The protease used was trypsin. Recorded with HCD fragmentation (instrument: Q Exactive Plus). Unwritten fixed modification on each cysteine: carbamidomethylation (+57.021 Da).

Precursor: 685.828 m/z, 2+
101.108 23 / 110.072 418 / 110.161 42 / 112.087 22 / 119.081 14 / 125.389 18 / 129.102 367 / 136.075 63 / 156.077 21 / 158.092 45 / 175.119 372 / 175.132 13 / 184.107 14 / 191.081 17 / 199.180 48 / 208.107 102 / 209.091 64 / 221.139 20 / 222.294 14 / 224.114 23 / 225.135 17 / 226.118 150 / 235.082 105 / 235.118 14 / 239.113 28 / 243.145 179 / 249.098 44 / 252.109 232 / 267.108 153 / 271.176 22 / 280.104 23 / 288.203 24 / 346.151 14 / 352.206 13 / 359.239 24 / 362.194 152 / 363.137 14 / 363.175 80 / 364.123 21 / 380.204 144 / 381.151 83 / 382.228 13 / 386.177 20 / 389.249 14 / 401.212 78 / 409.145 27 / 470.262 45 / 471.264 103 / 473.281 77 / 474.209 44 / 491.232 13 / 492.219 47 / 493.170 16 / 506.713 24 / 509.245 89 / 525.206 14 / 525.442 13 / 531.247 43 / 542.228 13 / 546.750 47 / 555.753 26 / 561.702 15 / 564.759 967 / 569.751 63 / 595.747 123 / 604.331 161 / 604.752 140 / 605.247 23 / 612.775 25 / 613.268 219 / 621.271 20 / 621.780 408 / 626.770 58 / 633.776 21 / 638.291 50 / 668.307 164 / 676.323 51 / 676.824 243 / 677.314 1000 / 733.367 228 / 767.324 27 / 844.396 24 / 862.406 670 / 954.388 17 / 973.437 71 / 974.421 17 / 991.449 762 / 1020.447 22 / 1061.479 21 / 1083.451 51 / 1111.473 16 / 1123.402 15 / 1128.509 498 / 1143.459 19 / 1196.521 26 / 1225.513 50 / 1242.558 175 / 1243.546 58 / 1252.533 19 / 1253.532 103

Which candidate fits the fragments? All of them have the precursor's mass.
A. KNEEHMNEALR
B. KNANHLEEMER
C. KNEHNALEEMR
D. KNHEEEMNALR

The answer is KNHEEEMNALR, option D.

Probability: 0.99
What each peak is:
* 101.108 = a1
* 110.072 = imm H
* 112.087 = imm R-NH3
* 158.092 = y1-NH3
* 175.119 = y1
* 224.114 = NH-CO internal
* 225.135 = b2-H2O
* 226.118 = b2-NH3
* 239.113 = HE-CO internal
* 243.145 = b2
* 249.098 = HE-H2O internal
* 252.109 = NH internal
* 267.108 = HE internal
* 271.176 = y2-NH3
* 288.203 = y2
* 352.206 = a3
* 359.239 = y3
* 362.194 = b3-H2O
* 363.175 = b3-NH3
* 380.204 = b3
* 381.151 = NHE internal
* 473.281 = y4
* 491.232 = b4-H2O
* 492.219 = b4-NH3
* 506.713 = b8^2
* 509.245 = b4
* 542.228 = b9^2
* 555.753 = y9-H2O^2
* 564.759 = y9^2
* 612.775 = y10-H2O^2
* 613.268 = y10-NH3^2
* 621.780 = y10^2
* 638.291 = b5
* 676.824 = parent-H2O^2
* 677.314 = parent-NH3^2
* 733.367 = y6
* 767.324 = b6
* 844.396 = y7-H2O
* 862.406 = y7
* 973.437 = y8-H2O
* 974.421 = y8-NH3
* 991.449 = y8
* 1083.451 = b9
* 1111.473 = y9-NH3
* 1128.509 = y9
* 1225.513 = y10-NH3
* 1242.558 = y10